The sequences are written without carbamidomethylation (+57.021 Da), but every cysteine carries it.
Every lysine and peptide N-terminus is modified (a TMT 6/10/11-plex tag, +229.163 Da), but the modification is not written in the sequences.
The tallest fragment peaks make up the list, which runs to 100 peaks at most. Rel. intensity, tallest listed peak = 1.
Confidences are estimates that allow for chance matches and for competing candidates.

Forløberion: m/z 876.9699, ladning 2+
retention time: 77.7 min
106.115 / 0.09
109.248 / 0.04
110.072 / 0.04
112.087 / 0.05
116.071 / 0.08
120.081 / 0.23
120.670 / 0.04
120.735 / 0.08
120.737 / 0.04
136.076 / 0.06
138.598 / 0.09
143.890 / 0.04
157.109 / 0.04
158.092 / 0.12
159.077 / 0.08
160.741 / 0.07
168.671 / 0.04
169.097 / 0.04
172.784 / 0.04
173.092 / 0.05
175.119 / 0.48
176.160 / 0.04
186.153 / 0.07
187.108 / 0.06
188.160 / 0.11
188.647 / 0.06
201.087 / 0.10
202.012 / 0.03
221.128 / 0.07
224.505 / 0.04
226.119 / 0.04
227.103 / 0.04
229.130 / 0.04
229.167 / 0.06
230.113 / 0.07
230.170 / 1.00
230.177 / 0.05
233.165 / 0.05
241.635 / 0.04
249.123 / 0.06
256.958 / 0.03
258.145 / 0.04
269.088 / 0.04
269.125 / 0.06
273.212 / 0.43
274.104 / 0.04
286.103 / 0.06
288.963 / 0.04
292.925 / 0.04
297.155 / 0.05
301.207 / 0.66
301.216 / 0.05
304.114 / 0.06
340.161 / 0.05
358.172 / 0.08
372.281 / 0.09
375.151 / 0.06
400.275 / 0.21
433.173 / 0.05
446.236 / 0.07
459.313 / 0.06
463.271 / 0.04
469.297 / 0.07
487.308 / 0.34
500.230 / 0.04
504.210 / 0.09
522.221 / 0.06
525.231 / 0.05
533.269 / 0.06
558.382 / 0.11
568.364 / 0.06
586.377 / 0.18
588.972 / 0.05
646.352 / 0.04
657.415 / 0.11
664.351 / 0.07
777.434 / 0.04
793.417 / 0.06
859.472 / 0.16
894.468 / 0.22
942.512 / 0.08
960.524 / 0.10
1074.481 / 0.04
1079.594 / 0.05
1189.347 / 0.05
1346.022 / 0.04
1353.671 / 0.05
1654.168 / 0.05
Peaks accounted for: 112.087 immonium R-NH3, 120.081 immonium F, 157.109 y1-H2O, 158.092 y1-NH3, 159.077 int. AS, 169.097 int. VS-H2O, 173.092 int. AE-CO, 175.119 y1, 187.108 int. VS, 201.087 int. AE, 221.128 int. TF-CO, 230.113 int. SAA, 230.170 cleaved tag, 249.123 int. TF, 258.145 int. SVA, 273.212 a1, 274.104 int. ASD, 286.103 int. SDT-H2O, 301.207 b1, 304.114 int. SDT, 358.172 y3-NH3, 372.281 a2, 375.151 int. ASDT, 400.275 b2, 446.236 y4, 459.313 a3, 469.297 b3-H2O, 487.308 b3, 533.269 y5, 558.382 a4, 568.364 b4-H2O, 586.377 b4, 646.352 y6, 657.415 b5, 793.417 y7, 859.472 b7, 894.468 y8, 942.512 b8-H2O, 960.524 b8, 1353.671 y13
Peptide candidates:
1. AVSVASDTFISAAER (high)
Modified residues: only the fixed ones
Molecular formula: C73[13C]4H126N19[15N]O26
Theoretical neutral mass: 1751.9257 Da
Error: -0.2 ppm
Explained intensity: 71%
Bond coverage: 11 of 14
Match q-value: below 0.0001
Protein match: Proteasome subunit beta type-1 (Prosbeta6, P40304)
Location: 193-207
Species: Drosophila melanogaster
Order not fixed by the main ion series: S6-D7, A12-E14

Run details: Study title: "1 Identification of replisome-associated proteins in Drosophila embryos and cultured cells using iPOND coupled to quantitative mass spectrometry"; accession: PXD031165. The biological source of the sample is Drosophila melanogaster. Sample details: material: whole embryos; time: 3-5 h after egg laying (post-MZT); extract: iPOND streptavidin pull-down of EdU-labelled nascent chromatin; multiplexed conditions: EdU pulse and thymidine chase replicates. The digesting enzyme was trypsin. Tandem mass spectra were obtained by HCD.